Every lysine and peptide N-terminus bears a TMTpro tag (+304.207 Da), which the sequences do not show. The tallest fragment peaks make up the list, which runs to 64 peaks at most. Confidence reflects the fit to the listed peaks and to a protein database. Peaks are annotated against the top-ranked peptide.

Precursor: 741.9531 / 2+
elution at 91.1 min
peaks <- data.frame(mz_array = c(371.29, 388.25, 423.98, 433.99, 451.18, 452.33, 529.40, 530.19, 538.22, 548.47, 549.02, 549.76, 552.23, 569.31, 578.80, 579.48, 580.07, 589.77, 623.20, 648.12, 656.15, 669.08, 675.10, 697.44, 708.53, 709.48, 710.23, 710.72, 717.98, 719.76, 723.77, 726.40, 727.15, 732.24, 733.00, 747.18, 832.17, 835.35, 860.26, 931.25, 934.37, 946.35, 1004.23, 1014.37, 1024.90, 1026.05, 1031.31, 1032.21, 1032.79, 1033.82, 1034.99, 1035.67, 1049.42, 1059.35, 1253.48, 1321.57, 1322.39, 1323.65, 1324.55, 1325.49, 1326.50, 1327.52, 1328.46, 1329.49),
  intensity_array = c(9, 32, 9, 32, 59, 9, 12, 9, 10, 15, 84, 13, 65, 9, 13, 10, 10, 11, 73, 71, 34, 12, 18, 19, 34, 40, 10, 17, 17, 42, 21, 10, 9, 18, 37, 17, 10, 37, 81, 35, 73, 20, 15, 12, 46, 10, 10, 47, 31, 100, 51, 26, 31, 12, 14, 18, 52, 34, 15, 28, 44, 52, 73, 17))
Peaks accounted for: y1 +K (451.18); y2 +T (552.23); y3 +A (623.20); y5 +VI (835.35); y6 +V (934.37); y7 +D (1049.42); b1 +E (433.99); b2 +D (549.02); b3 +V (648.12); b4 +V (747.18); b5 +I (860.26); b6 +A (931.25); b7-H2O (1014.37); precursor-H2O^2+ (733.00); y1 M+1 (452.33)
Proposed peptides:
1) EDVVIATK	99%
PTMs: only the fixed ones
Error: -2.3 ppm
Cleavages seen: 7 of 7
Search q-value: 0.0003
Measured neutral mass: 1481.892 Da
Residues the ladder does not order: none

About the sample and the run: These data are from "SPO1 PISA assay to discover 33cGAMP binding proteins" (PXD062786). Sample from Bacillus phage SPO1. The sample: material: phage-infected cell lysate; extract: soluble protein after heat treatment (PISA); multiplexed conditions: buffer control, 3′3′-cGAMP 200 µM, 3′3′-cGG 200 µM; heat gradient 48–58 °C. Cleavage enzyme: trypsin. Spectra were recorded on Orbitrap Eclipse using CID fragmentation. Low-resolution MS/MS; allow 0.5 m/z on fragment masses.